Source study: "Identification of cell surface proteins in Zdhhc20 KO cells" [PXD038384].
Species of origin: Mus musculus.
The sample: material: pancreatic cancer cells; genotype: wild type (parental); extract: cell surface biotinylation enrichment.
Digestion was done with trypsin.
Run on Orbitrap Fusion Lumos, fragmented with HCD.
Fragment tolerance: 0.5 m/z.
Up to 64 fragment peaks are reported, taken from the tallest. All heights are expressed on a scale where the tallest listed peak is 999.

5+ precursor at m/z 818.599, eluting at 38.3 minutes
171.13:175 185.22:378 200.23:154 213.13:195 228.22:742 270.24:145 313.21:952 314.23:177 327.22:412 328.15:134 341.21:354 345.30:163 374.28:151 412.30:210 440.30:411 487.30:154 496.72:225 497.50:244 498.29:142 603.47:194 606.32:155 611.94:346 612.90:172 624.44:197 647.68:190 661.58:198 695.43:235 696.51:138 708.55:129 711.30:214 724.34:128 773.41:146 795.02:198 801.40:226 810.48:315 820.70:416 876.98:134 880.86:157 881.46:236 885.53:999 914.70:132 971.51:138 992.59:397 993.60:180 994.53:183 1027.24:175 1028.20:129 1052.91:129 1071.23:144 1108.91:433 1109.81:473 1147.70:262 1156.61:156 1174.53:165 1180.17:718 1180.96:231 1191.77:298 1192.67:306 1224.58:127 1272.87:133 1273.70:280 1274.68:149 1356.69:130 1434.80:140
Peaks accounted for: y3 +VQK at 374.28, y4 +L at 487.30, y5 +H at 624.44, y6 +A at 695.43, y9 +PSI at 992.59, y18^2+ at 1108.91, y20^3+ +NV at 810.48, b2 +LG at 171.13, b3 +G at 228.22, b4 +I at 341.21, b5 +V at 440.30, y5-H2O at 606.32, a3 at 200.23, a5 at 412.30, y17^2+ or b27-H2O^3+ at 1027.24, y6 M+1 at 696.51, y9 M+1 at 993.60
Candidate sequences:
  LGGIVLPNDGQCHLENNVYTMSHYYDYPSIAHLVQK - 90%
Calculated mass: 4087.9561 Da
Bond coverage: 11 of 35
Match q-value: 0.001
Protein's organism: Mus musculus
Neutral mass: 4087.959 Da